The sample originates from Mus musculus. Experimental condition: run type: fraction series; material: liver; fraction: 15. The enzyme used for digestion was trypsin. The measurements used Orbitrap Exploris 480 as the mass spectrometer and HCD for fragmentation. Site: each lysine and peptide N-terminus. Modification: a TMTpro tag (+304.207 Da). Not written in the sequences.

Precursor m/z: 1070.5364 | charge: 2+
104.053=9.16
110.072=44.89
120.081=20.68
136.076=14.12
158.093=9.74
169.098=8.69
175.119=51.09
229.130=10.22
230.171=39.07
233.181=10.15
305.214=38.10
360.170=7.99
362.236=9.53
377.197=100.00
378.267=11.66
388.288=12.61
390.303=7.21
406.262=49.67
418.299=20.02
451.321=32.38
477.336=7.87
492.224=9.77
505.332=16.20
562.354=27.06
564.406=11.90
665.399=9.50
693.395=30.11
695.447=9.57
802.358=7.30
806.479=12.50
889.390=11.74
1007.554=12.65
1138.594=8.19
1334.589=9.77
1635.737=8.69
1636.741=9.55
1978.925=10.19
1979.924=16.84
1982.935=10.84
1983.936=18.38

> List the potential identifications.
TVGMLSNMISFYDMAR 99%

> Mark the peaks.
| m/z | ion |
|---|---|
| 104.05 | M immonium |
| 120.08 | F immonium |
| 136.08 | Y immonium |
| 158.09 | y1-NH3 |
| 175.12 | y1 |
| 229.13 | y2-NH3 |
| 305.21 | whole tag |
| 360.17 | y3-NH3 |
| 377.20 | y3 |
| 378.27 | a1 |
| 406.26 | b1 |
| 477.34 | a2 |
| 492.22 | y4 |
| 505.33 | b2 |
| 562.35 | b3 |
| 665.40 | a4 |
| 693.40 | b4 |
| 802.36 | y6 |
| 806.48 | b5 |
| 889.39 | y7 |
| 1007.55 | b7 |
| 1138.59 | b8 |
| 1334.59 | y11 |
| 1635.74 | y14 |
| 1636.74 | y14 iso1 |

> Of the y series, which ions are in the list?
y1, y3, y4, y6, y7, y11 and y14.

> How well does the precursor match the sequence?
Calc. m/z 1070.5316, error +4.4 ppm.

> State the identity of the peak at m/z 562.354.
m/z 562.354 is assigned as b3, that is, the first 3 residues (TVG), charge 1+.